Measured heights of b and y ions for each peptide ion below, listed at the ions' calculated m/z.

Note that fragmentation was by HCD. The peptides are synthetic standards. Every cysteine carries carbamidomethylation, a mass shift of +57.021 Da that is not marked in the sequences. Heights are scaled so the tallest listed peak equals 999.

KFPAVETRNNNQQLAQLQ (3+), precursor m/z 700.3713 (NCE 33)
147.076: 999 "y1"; 260.160: 420 "y2"; 276.171: 110 "b2"; 388.219: 30 "y3"
444.261: 20 "b4"; 459.256: 90 "y4"; 543.329: 20 "b5"; 579.307: 30 "b10²⁺"
636.328: 80 "b11²⁺"; 672.372: 30 "b6"; 764.387: 210 "b13²⁺"; 773.419: 20 "b7"
820.929: 110 "b14²⁺"; 856.447: 110 "b15²⁺"; 912.472: 30 "y16²⁺"; 920.477: 90 "b16²⁺"
929.520: 20 "b8"; 977.019: 20 "b17²⁺"; 1170.586: 60 "y10"; 1271.649: 30 "b11"

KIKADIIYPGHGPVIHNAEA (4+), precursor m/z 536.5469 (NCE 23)
219.098: 50 "y2"; 242.186: 30 "b2"; 278.676: 120 "b5²⁺"; 290.135: 20 "y3"
335.218: 170 "b6²⁺"; 391.760: 280 "b7²⁺"; 400.204: 50 "y12³⁺"; 404.178: 30 "y4"
412.908: 140 "b11³⁺"; 425.725: 30 "y8²⁺"; 431.915: 150 "b12³⁺"; 454.235: 60 "y9²⁺"
454.558: 90 "y13³⁺"; 464.266: 90 "b13³⁺"; 473.292: 140 "b8²⁺"; 492.253: 50 "y14³⁺"
522.765: 50 "y10²⁺"; 529.947: 40 "y15³⁺"; 541.237: 30 "y5"; 550.329: 20 "b10²⁺"
556.345: 60 "b5"; 580.670: 60 "b16³⁺"; 599.802: 969 "y12²⁺"; 618.684: 130 "b17³⁺"
618.859: 40 "b11²⁺"; 642.363: 290 "b18³⁺"; 647.369: 50 "b12²⁺"; 654.321: 20 "y6"
669.429: 220 "b6"; 672.362: 140 "y19³⁺"; 681.333: 999 "y13²⁺"; 685.378: 260 "b19³⁺"
737.875: 200 "y14²⁺"; 745.430: 20 "b14²⁺"; 782.513: 80 "b7"; 794.418: 50 "y15²⁺"
801.972: 20 "b15²⁺"; 850.442: 50 "y8"; 907.463: 70 "y9"; 945.577: 30 "b8"

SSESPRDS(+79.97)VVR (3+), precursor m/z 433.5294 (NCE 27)
175.071: 400 "b2"; 175.119: 330 "y1"; 274.187: 70 "y2"; 304.114: 50 "b3"
373.256: 110 "y3"; 454.721: 410 "y7²⁺"; 498.237: 999 "y8²⁺"; 562.758: 609 "y9²⁺"
606.274: 529 "y10²⁺"

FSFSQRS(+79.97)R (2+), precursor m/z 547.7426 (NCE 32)
175.119: 410 "y1"; 235.108: 999 "b2"; 342.117: 40 "y2"; 357.158: 70 "y5²⁺"
430.692: 100 "y6²⁺"; 469.208: 80 "b4"; 474.208: 60 "y7²⁺"; 713.309: 190 "y5"
753.368: 120 "b6"; 860.377: 160 "y6"; 947.409: 130 "y7"

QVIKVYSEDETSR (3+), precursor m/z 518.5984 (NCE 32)
175.119: 160 "y1"; 228.134: 70 "b2"; 262.151: 130 "y2"; 363.199: 490 "y3"
492.241: 539 "y4"; 493.707: 30 "y8²⁺"; 607.268: 999 "y5"; 663.830: 130 "y11²⁺"
713.365: 170 "y12²⁺"; 736.311: 360 "y6"; 823.343: 549 "y7"; 986.406: 310 "y8"
1085.475: 210 "y9"; 1213.570: 30 "y10"

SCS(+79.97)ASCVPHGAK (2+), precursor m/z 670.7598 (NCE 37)
147.113: 70 "y1"; 218.150: 30 "y2"; 248.070: 40 "b2"; 275.171: 270 "y3"
412.230: 140 "y4"; 415.068: 40 "b3"; 428.211: 30 "y8²⁺"; 509.283: 999 "y5"
608.352: 140 "y6"; 768.382: 180 "y7"; 855.414: 420 "y8"; 926.451: 240 "y9"

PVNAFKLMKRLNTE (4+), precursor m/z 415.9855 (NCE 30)
148.060: 999 "y1"; 197.128: 559 "b2"; 249.108: 250 "y2"; 311.171: 619 "b3"
382.208: 719 "b4"; 385.732: 90 "b7²⁺"; 395.902: 90 "b10³⁺"; 433.597: 110 "b11³⁺"
471.611: 330 "b12³⁺"; 502.781: 190 "y8²⁺"; 505.294: 310 "b13³⁺"; 521.961: 150 "y13³⁺"
529.277: 110 "b5"; 566.829: 280 "y9²⁺"; 593.350: 110 "b10²⁺"; 640.363: 190 "y10²⁺"
649.892: 120 "b11²⁺"; 675.882: 230 "y11²⁺"; 706.913: 80 "b12²⁺"; 732.903: 310 "y12²⁺"
760.431: 90 "y6"; 891.472: 100 "y7"; 1004.556: 60 "y8"

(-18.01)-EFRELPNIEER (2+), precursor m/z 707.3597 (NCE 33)
175.119: 699 "y1"; 259.108: 90 "b2"; 304.162: 999 "y2"; 329.171: 10 "b5²⁺"
377.698: 20 "b6²⁺"; 379.196: 110 "y6²⁺"; 415.209: 170 "b3"; 433.204: 100 "y3"
434.719: 30 "b7²⁺"; 435.738: 20 "y7²⁺"; 491.261: 30 "b8²⁺"; 544.251: 140 "b4"
546.288: 60 "y4"; 578.309: 40 "y9²⁺"; 657.336: 280 "b5"; 660.331: 70 "y5"
757.384: 699 "y6"; 868.431: 220 "b7"; 870.468: 150 "y7"; 981.515: 100 "b8"
999.511: 110 "y8"; 1110.558: 270 "b9"; 1239.600: 120 "b10"

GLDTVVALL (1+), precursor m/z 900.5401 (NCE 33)
171.113: 588 "b2"; 245.186: 287 "y2"; 286.140: 534 "b3"; 316.223: 27 "y3"
387.187: 999 "b4"; 415.292: 27 "y4"; 486.256: 835 "b5"; 585.324: 274 "b6"
656.361: 397 "b7"; 769.445: 55 "b8"

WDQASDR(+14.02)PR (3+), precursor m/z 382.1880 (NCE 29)
175.119: 80 "y1"; 221.648: 380 "y3²⁺"; 272.172: 120 "y2"; 279.161: 30 "y4²⁺"
322.677: 90 "y5²⁺"; 358.196: 180 "y6²⁺"; 422.225: 559 "y7²⁺"; 442.288: 80 "y3"
479.739: 999 "y8²⁺"; 644.347: 30 "y5"; 715.385: 40 "y6"

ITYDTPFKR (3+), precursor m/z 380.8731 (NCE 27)
175.119: 170 "y1"; 215.139: 160 "b2"; 274.171: 190 "y4²⁺"; 303.214: 50 "y2"
324.695: 440 "y5²⁺"; 382.208: 170 "y6²⁺"; 450.282: 110 "y3"; 463.740: 779 "y7²⁺"
514.264: 989 "y8²⁺"; 547.335: 969 "y4"; 648.383: 539 "y5"; 763.410: 999 "y6"
926.473: 50 "y7"

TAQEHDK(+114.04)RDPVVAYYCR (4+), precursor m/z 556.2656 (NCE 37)
173.092: 180 "b2"; 175.119: 220 "y1"; 301.151: 100 "b3"; 331.142: 80 "y4²⁺"
335.150: 260 "y2"; 399.187: 50 "b9³⁺"; 430.193: 60 "b4"; 498.213: 899 "y3"
598.276: 280 "b9²⁺"; 646.803: 180 "b10²⁺"; 661.276: 839 "y4"; 696.337: 460 "b11²⁺"
732.313: 999 "y5"; 745.871: 130 "b12²⁺"; 770.888: 110 "y11²⁺"; 781.390: 60 "b13²⁺"
828.402: 110 "y12²⁺"; 831.382: 410 "y6"; 961.452: 50 "y14²⁺"; 1027.503: 140 "y8"
1195.545: 50 "b9"